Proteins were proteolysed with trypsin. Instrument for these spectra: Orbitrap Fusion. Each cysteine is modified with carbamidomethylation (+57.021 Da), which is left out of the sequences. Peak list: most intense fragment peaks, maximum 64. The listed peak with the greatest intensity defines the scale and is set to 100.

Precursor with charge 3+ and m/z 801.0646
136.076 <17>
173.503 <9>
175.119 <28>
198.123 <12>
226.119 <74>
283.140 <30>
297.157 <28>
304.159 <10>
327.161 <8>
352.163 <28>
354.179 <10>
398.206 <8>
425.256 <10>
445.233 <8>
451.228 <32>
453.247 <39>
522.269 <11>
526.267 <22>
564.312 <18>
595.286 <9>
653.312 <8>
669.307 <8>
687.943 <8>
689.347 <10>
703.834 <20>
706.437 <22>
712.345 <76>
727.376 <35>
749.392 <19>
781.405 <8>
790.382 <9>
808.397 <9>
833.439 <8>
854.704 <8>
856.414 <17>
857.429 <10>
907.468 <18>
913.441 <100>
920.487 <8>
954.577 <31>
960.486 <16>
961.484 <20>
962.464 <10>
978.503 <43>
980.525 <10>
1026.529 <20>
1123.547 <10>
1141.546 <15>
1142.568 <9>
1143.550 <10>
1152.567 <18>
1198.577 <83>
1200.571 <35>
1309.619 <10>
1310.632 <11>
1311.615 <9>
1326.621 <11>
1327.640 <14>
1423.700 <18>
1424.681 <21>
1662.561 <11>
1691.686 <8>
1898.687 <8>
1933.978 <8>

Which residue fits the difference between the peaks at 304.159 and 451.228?
That is a gap of 147.069, so it matches phenylalanine (F) (residue mass 147.068).

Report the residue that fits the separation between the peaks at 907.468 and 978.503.
Taking the difference yields 71.035, in agreement with alanine (A), residue mass 71.037.

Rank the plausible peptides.
VAGPQPAQTGAPQGS(fo)LGEYLFER - 0.90

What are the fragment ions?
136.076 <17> [Y immonium]
173.503 <9> [unknown]
175.119 <28> [y1+]
198.123 <12> [unknown]
226.119 <74> [y3++]
283.140 <30> [internal GPQ]
297.157 <28> [internal QPA]
304.159 <10> [y2+]
327.161 <8> [unknown]
352.163 <28> [unknown]
354.179 <10> [internal AGPQ]
398.206 <8> [internal PAQT]
425.256 <10> [unknown]
445.233 <8> [unknown]
451.228 <32> [y3+]
453.247 <39> [b5+]
522.269 <11> [internal PQPAQ]
526.267 <22> [unknown]
564.312 <18> [y4+]
595.286 <9> [unknown]
653.312 <8> [unknown]
669.307 <8> [unknown]
687.943 <8> [unknown]
689.347 <10> [unknown]
703.834 <20> [y12-NH3++]
706.437 <22> [unknown]
712.345 <76> [y12++]
727.376 <35> [y5+]
749.392 <19> [b8+]
781.405 <8> [unknown]
790.382 <9> [unknown]
808.397 <9> [unknown]
833.439 <8> [unknown]
854.704 <8> [unknown]
856.414 <17> [y6+]
857.429 <10> [unknown]
907.468 <18> [b10+]
913.441 <100> [y7+]
920.487 <8> [unknown]
954.577 <31> [unknown]
960.486 <16> [b11-H2O+]
961.484 <20> [b11-NH3+]
962.464 <10> [unknown]
978.503 <43> [b11+]
980.525 <10> [unknown]
1026.529 <20> [y8+]
1123.547 <10> [y9-H2O+]
1141.546 <15> [y9+]
1142.568 <9> [y22-H2O++]
1143.550 <10> [unknown]
1152.567 <18> [unknown]
1198.577 <83> [y10+]
1200.571 <35> [unknown]
1309.619 <10> [y11-NH3+]
1310.632 <11> [y11-NH3+ isotope]
1311.615 <9> [unknown]
1326.621 <11> [y11+]
1327.640 <14> [unknown]
1423.700 <18> [y12+]
1424.681 <21> [unknown]
1662.561 <11> [unknown]
1691.686 <8> [unknown]
1898.687 <8> [unknown]
1933.978 <8> [unknown]

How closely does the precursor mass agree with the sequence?
We calculate m/z 801.0643, so the error is +0.4 ppm.

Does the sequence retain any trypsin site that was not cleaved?
No.